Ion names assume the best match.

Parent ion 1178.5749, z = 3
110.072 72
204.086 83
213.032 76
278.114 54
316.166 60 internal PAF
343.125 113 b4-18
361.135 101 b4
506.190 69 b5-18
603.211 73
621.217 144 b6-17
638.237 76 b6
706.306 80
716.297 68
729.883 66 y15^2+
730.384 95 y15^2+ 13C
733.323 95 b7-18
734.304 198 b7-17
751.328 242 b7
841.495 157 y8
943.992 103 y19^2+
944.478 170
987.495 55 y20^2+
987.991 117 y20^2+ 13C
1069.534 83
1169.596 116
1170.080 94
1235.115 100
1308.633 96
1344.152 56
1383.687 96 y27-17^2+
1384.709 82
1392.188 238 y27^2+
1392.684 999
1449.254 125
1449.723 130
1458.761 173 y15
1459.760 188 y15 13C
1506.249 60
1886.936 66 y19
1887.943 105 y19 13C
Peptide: SGSEYNLPAFMSLYSPTETPSGSSTTPSSGRPLK
Estimated confidence: uncertain, 60%
Close rivals: anything else, uncertain, 40%
Neutral mass: 3532.703 Da

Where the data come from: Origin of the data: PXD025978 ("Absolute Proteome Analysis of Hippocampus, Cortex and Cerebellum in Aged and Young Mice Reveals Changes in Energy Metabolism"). Biological source: Mus musculus. Recorded for this sample: strain: C57BL/10J; extract: SDS lysate, MED FASP LysC and trypsin digest. Protease used: trypsin. Tandem mass spectra were obtained on Q Exactive HF by means of HCD fragmentation.